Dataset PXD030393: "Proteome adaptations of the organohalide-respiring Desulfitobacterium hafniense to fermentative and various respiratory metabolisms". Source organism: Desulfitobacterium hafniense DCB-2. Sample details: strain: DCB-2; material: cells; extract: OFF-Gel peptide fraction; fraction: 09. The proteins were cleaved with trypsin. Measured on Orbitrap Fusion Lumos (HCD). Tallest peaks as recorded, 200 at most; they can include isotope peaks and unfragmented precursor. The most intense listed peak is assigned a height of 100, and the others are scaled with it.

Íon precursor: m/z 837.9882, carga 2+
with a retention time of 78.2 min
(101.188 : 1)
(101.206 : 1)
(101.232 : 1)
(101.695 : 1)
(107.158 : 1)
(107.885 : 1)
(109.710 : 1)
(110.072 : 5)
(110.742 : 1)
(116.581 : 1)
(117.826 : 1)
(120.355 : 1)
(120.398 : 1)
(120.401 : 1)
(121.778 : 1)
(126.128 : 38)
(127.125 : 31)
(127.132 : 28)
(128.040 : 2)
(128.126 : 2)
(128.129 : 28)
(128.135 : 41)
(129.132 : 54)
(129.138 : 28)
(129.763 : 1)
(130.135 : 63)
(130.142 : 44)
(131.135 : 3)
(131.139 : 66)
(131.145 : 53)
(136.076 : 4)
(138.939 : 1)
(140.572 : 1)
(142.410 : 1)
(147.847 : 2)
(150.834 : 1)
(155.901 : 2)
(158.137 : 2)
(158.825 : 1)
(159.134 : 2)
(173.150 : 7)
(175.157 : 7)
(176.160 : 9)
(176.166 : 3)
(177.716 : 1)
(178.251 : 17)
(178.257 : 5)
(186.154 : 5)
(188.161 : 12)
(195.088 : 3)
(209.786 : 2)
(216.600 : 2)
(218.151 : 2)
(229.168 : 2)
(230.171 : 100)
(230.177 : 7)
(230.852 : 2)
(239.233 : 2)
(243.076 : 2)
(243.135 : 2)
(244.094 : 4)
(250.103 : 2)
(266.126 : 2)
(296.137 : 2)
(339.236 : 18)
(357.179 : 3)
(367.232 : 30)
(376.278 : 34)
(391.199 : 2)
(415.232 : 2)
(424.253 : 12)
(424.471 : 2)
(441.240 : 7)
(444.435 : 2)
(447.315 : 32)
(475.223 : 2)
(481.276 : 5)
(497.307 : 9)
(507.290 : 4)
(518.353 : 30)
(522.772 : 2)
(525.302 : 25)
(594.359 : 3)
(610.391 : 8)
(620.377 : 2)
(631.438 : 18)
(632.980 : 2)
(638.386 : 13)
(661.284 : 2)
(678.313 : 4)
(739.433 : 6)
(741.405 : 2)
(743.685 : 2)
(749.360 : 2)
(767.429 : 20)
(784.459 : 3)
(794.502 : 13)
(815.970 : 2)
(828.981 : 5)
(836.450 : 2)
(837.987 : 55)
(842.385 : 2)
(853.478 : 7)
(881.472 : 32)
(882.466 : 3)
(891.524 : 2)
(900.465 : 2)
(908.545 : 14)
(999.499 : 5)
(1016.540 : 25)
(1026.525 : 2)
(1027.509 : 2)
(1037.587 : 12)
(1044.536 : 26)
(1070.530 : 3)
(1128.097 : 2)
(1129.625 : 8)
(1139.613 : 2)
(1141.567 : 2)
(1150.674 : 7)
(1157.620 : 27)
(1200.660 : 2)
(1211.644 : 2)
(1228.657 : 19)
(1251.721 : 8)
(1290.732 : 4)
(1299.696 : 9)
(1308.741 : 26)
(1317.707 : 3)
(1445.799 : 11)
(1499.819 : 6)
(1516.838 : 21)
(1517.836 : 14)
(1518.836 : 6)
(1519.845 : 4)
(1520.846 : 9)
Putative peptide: [+229.1629]-HGTLENYLAAK[+229.1629] [near certain]
Elemental formula: C70[13C]8H125N17[15N]2O21
Calculated mass: 1673.9507 Da
Precursor error: +6.7 ppm
Matched intensity: 82%
Backbone bonds with an ion: 10 of 10
Precursor neutral mass: 1673.962 Da
Peak identities:
- y1, 376.28
- y2, 447.32
- y3, 518.35
- y4, 631.44
- y5, 794.50
- y6, 908.55
- y7, 1037.59
- y8, 1150.67
- y9, 1251.72
- y10, 1308.74
- b1, 367.23
- b2, 424.25
- b3, 525.30
- b4, 638.39
- b5, 767.43
- b6, 881.47
- b6++, 441.24
- b7, 1044.54
- b7++, 522.77
- b8, 1157.62
- b9, 1228.66
- b10, 1299.70
- y6-NH3, 891.52
- y10-H2O, 1290.73
- b3-H2O, 507.29
- b4-H2O, 620.38
- b7-H2O, 1026.53
- b7-NH3, 1027.51
- b8-H2O, 1139.61
- a1, 339.24
- a3, 497.31
- a4, 610.39
- a5, 739.43
- a6, 853.48
- a7, 1016.54
- a8, 1129.63
- a9, 1200.66
- parent-H2O++, 828.98
- parent++, 837.99
- int. LE, 243.14
- int. EN, 244.09
- int. LEN, 357.18
- int. NYL, 391.20
- H immonium, 110.07
- Y immonium, 136.08
- cleaved tag, 230.17
- reporter ion, 126.13
- reporter ion, 127.13
- reporter ion, 127.13
- reporter ion, 128.13
- reporter ion, 128.13
- reporter ion, 128.14
- reporter ion, 129.13
- reporter ion, 129.14
- reporter ion, 130.14
- reporter ion, 130.14
- reporter ion, 131.14
- reporter ion, 131.14
- reporter ion, 131.15